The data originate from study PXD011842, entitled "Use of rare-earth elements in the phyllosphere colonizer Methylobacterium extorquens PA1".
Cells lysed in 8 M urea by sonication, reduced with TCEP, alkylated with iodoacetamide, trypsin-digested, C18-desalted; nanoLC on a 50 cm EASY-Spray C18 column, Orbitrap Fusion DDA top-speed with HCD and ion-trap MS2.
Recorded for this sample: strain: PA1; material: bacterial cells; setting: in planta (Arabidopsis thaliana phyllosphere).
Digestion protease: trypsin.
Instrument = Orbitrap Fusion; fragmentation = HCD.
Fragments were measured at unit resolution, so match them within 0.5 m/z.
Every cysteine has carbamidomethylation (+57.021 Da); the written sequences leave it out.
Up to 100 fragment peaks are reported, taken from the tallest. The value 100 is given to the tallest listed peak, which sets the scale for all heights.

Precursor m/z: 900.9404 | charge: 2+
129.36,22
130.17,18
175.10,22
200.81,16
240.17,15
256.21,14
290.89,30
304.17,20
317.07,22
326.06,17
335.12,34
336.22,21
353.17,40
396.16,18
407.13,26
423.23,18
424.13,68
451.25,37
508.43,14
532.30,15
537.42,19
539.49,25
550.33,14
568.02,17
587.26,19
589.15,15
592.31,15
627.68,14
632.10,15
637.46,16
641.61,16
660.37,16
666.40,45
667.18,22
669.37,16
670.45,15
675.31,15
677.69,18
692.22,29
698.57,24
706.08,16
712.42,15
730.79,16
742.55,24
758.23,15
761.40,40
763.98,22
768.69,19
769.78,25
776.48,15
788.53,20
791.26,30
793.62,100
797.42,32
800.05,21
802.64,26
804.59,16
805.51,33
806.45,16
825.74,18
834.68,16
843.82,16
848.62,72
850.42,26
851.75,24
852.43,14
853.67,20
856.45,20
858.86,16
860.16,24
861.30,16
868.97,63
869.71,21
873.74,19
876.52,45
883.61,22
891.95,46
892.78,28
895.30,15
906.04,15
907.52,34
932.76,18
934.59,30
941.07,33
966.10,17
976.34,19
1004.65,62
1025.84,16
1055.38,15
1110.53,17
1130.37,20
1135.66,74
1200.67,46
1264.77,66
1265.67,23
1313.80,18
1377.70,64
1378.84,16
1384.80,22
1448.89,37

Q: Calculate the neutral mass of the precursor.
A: The neutral mass is 1799.866 Da, from (m/z − 1.00728) × 2.

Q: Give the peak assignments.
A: 793.62 -> y13²⁺, 1135.66 -> y9, 424.13 -> b4, 1264.77 -> y10, 1377.70 -> y11, 1004.65 -> y8, 891.95 -> p-H2O²⁺, 876.52 -> y7, 666.40 -> b6, 353.17 -> b3, 451.25 -> y3, 1448.89 -> y12, 335.12 -> b3-H2O, 805.51 -> y6, 797.42 -> b7, 407.13 -> b4-NH3, 1265.67 -> y10+i, 175.10 -> y1, 304.17 -> y2, 537.42 -> b5, 396.16 -> a4, 806.45 -> y6+i, 1378.84 -> y11+i

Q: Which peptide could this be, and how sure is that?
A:
* NTHALEMQALQIM(ox)ER: firm, 99%

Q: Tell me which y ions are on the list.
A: y1, y2, y3, y6, y7, y8, y9, y10, y11, y12 and y13.